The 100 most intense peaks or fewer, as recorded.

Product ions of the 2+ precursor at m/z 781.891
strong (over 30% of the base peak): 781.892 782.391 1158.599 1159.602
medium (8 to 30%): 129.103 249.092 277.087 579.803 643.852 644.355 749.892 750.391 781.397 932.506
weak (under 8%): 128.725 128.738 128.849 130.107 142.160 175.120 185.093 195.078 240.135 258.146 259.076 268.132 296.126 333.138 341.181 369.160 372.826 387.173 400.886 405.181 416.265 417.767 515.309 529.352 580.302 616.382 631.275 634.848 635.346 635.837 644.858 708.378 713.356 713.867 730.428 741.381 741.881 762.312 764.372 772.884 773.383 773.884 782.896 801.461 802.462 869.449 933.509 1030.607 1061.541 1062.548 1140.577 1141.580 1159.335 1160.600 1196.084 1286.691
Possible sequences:
1) M(+15.99)EKPEMANSLGAIR (confident, 99%)
Molecular formula: C64H111N19O22S2
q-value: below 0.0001
Source protein: Asp23 family, cell envelope-related function (DEACI_2502, A0A8S0X617)
Protein positions: 1-14
Taxon: Acididesulfobacillus acetoxydans
Order taken from the database: G11-I13
Assigned peaks:
ion	m/z
y1+	175.120
int. EK-H2O	240.135
a2+	249.092
int. EK	258.146
b2-H2O+	259.076
b2+	277.087
b3-CH4SO+	341.181
b3-H2O+	387.173
b3+	405.181
y4+	416.265
y5+	529.352
y11++	579.803
y11++ 13C	580.302
y6+	616.382
b5+	631.275
y12-H2O++	634.848
y12-NH3++	635.346
y12++	643.852
y12++ 13C	644.355
y12++ 13C2	644.858
y13++	708.378
y7+	730.428
parent-CH4SO++	749.892
parent-CH4SO++ 13C	750.391
b6+	762.312
parent-H2O++	772.884
parent-NH3++	773.383
parent-NH3++ 13C	773.884
parent++	781.892
parent++ 13C	782.391
parent++ 13C2	782.896
y8+	801.461
y8+ 13C	802.462
y9+	932.506
y9+ 13C	933.509
y10+	1061.541
y10+ 13C	1062.548
y11-H2O+	1140.577
y11-H2O+ 13C	1141.580
y11+	1158.599
y11+ 13C	1159.602
y11+ 13C2	1160.600
y12+	1286.691

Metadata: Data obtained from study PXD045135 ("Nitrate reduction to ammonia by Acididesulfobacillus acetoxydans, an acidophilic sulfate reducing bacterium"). Sample source (organism): Acididesulfobacillus acetoxydans. Recorded for this sample: strain: DSM 29876; material: cells; medium: anoxic basal medium with glycerol and yeast extract; time: mid-exponential phase; treatment: nitrate as electron acceptor (20 mM nitrate). The proteins had been digested by trypsin. Mass spectrometer: Orbitrap Exploris 480. Fragmentation method: HCD.